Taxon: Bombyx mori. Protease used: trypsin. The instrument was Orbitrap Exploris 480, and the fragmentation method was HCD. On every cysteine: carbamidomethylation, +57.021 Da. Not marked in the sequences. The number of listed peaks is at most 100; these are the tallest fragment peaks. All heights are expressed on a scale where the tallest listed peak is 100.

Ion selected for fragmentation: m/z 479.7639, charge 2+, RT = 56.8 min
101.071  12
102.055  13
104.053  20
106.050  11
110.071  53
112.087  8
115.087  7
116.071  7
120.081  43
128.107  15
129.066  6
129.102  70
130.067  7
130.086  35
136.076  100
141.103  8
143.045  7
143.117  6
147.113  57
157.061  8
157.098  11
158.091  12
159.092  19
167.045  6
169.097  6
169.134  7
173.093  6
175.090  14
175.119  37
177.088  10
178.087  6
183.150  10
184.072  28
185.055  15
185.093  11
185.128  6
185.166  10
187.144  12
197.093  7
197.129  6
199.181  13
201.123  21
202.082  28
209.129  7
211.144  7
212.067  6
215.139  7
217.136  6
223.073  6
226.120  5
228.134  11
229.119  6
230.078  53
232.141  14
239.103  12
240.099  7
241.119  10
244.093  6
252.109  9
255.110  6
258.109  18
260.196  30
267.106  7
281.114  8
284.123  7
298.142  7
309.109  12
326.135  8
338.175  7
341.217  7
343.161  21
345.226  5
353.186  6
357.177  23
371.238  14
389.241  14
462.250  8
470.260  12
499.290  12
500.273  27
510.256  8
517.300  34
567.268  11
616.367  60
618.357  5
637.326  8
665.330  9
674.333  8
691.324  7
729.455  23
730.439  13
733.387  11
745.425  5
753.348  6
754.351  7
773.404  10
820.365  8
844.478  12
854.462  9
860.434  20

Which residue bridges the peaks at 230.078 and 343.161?
Peak-to-peak difference 113.083; matches leucine or isoleucine (L/I), residue mass 113.084.

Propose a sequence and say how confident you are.
NDLVQEIK
Probability: 99%
Competing matches: none in contention

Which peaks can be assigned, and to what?
129.10  y1-H2O
616.37  y5
147.11  y1
230.08  b2
130.09  y1-NH3
517.30  y4
260.20  y2
202.08  a2
500.27  y4-NH3
729.46  y6
357.18  internal VQE
343.16  b3
389.24  y3
102.06  Imm-E
499.29  y4-H2O
470.26  internal LVQE
844.48  y7
101.07  Imm-Q
326.14  b3-NH3
341.22  internal LVQ
212.07  b2-H2O

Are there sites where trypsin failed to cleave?
Missed cleavages: none.

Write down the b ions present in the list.
b2 and b3.